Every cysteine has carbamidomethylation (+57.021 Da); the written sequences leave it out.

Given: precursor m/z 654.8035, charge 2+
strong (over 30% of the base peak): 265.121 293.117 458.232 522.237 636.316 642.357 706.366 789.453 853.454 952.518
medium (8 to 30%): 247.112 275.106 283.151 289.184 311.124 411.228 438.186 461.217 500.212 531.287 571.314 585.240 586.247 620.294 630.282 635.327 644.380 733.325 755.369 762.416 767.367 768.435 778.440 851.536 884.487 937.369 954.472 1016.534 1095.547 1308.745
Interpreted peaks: 522.237 = y4; 635.327 = y5 +I; 706.366 = y6 +A; 293.117 = b2 +EY; 642.357 = y6-CH4SO; 275.106 = b2-H2O; 585.240 = b4-H2O; 265.121 = a2
Rank 1: EYYFAIAM[+15.9949]ER
Estimated confidence: very likely, 90%
Chemical formula: C60H85N13O18S | Monoisotopic mass: 1307.5856 Da | Backbone bonds with an ion: 4 of 9 | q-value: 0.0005 | Observed mass: 1307.592 Da | Stretches of unproven order: E1-Y2, Y3-F4, A7-R10

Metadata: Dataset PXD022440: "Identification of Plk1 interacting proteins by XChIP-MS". The material is from Xenopus laevis. The sample: material: chromatin immunoprecipitate from sperm nuclei replicated in egg extract; extract: formaldehyde cross-linked chromatin immunoprecipitation, in-gel tryptic digest. Proteolysis: trypsin. The instrument in this experiment was TripleTOF 4600.